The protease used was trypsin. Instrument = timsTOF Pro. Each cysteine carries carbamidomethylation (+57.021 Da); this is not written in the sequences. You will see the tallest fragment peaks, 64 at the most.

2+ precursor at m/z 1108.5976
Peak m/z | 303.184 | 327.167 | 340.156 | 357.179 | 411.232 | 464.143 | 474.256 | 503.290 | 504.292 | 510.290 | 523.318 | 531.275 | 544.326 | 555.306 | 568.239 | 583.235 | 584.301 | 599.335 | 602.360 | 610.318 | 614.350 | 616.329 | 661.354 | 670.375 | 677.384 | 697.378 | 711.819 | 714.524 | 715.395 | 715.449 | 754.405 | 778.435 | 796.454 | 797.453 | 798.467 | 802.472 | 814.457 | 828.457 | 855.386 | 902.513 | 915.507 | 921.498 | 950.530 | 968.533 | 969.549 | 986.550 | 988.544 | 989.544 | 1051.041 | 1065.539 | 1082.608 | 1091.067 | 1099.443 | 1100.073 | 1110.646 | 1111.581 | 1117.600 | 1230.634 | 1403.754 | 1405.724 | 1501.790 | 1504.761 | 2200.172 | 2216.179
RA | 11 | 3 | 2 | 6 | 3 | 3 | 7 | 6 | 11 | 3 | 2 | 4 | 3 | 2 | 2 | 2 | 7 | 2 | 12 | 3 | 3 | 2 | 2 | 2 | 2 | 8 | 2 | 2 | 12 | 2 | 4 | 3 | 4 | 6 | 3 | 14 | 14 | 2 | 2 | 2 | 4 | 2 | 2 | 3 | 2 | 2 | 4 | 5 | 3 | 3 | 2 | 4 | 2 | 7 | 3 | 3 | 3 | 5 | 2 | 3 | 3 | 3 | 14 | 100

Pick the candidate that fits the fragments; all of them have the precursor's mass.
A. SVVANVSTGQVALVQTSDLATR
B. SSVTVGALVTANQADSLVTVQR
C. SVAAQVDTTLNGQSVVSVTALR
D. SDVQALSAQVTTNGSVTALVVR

B. How many b and y ions match? 0 for A, 14 for B, 0 for C and 0 for D.

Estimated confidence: 99%
Labelled peaks: 357.18: b4-H2O; 474.26: b5; 503.29: y4; 531.28: b6; 584.30: b7-H2O; 602.36: y5; 697.38: b8-H2O; 715.40: b8; 715.45: y6; 796.45: b9-H2O; 802.47: y7; 814.46: b9; 915.51: b10; 921.50: y18^2+; 968.53: b11-H2O; 986.55: b11; 988.54: y9; 989.54: y9 isotope; 1100.07: parent-NH3^2+; 1230.63: y11; 1501.79: y14; 2216.18: parent